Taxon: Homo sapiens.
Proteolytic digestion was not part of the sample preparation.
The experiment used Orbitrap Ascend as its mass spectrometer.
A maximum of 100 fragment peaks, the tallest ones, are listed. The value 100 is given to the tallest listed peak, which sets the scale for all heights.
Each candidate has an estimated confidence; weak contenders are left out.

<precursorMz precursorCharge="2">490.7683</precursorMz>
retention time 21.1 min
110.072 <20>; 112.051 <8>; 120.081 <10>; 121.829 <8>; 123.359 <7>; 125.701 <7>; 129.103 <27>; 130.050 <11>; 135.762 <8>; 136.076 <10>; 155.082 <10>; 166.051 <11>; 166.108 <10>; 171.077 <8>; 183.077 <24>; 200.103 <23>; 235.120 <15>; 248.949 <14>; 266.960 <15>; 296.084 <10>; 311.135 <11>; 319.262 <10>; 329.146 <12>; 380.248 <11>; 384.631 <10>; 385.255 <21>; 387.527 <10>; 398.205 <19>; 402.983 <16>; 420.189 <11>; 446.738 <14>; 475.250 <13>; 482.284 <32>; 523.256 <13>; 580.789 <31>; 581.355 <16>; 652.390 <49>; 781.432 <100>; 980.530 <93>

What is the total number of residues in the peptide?
Its length is 9 residues.

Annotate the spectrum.
  110.07 imm. H
  183.08 b2-17
  200.10 b2
  311.14 b3-18
  329.15 b3
  446.74 y8-17^2+
  482.28 y4
  581.36 y5
  652.39 y6
  781.43 y7
  980.53 prec

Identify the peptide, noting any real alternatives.
1) AQEAVGRHI (0.99)